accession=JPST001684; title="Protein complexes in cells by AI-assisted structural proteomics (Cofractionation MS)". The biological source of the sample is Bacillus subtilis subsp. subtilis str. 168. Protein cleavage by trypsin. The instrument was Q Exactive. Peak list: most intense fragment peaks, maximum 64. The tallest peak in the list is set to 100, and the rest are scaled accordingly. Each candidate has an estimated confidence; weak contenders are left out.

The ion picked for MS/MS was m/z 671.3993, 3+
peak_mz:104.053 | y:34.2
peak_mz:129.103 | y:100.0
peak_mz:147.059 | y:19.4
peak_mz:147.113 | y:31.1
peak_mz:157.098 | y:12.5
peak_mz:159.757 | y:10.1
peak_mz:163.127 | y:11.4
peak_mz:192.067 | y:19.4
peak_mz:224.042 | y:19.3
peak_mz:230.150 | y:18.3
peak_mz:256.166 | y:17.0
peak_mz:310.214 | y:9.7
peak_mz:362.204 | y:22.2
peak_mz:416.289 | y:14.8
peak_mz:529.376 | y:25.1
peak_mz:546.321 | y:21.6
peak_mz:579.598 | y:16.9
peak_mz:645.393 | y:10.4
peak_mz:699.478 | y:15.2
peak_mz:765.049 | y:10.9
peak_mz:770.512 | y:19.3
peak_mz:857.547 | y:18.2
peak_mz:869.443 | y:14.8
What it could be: {"VGVLTKPSLEMSAAVLGVLK": "90%"}
Elemental formula: C91H162N22O26S
Monoisotopic mass: 2011.1751 Da
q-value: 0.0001
Neutral mass: 2011.176 Da
Residues whose order the peaks leave open: V1-G2, L4-M11, A14-V15, G17-L19
Ion assignments: immonium M at 104.05, a2 at 129.10, y1 at 147.11, b2 at 157.10, int TK at 230.15, b3 at 256.17, y4 at 416.29, y5 at 529.38, y7 at 699.48, y8 at 770.51, y9 at 857.55